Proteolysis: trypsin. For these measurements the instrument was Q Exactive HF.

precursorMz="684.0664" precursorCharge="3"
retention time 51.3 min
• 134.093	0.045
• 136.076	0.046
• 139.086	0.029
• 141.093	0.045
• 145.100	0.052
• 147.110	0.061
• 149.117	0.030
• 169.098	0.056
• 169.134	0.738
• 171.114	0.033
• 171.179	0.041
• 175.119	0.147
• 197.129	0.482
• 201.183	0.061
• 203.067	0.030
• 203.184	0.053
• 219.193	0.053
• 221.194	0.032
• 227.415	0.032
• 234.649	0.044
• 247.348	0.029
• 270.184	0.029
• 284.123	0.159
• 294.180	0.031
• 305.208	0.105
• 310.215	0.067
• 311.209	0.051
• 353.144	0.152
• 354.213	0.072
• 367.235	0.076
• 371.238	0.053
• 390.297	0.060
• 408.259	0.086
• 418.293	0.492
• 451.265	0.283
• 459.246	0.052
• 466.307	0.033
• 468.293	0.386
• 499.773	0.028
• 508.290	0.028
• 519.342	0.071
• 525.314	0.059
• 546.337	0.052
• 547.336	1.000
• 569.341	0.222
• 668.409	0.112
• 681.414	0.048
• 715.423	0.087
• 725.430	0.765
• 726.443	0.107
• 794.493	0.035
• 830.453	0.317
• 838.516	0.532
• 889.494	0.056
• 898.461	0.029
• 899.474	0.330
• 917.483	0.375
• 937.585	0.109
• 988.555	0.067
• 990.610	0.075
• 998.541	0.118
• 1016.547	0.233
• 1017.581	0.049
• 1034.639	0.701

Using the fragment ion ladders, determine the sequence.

Taking the precursor at m/z 684.0664 with its charge of 3+, we get a neutral mass of 2049.177 Da.

The y ladder begins at 19.018 (water plus a proton) and is read from the C-terminus:
y1 175.119: +156.101 = R
y3 371.238: +196.119 = a gap consistent with P + V
y4 468.293: +97.055 = P
y5 569.341: +101.048 = T
y6 668.409: +99.068 = V
y7 725.430: +57.021 = G
y8 838.516: +113.086 = L/I
y9 937.585: +99.069 = V
y10 1034.639: +97.054 = P
Whole peptide (MH+) minus the last y ion: 1015.55 = unidentified residues

From a start of one proton (1.007), the b ions read from the N-terminal end:
b1 418.293: +417.286 = L/I with the terminal +304.21
b2 547.336: +129.043 = E
b4 715.423: +168.087 = a gap consistent with A + P
b5 830.453: +115.030 = D
b6 917.483: +87.030 = S
b7 1016.547: +99.064 = V

From these steps alone: (+304.21)-LE{168.087}DSVPVLGVTP{196.119}R. Mass does not tell L from I, so L stands for either.

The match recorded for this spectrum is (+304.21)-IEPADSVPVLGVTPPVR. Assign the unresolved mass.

Gap 168.087 -> PA (168.090)
Gap 196.119 -> PV (196.121)
The peptide's calculated mass is 2049.178 Da.

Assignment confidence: 99%
Peak identities: y1 (175.119), y3 (371.238), y4 (468.293), y4^2+ (234.649), y5 (569.341), y6 (668.409), y7 (725.430), y8 (838.516), y9 (937.585), y10 (1034.639), b1 (418.293), b2 (547.336), b4 (715.423), b5 (830.453), b6 (917.483), b7 (1016.547), y3-NH3 (354.213), y4-NH3 (451.265), b6-H2O (899.474), b7-H2O (998.541), a1 (390.297), a2 (519.342), a6 (889.494), a7 (988.555), internal PA (169.098), internal VP-CO (169.134), internal LG (171.114), internal VP (197.129), internal DS (203.067), internal PAD (284.123), internal PPV (294.180), internal PVL (310.215), internal PVLG (367.235)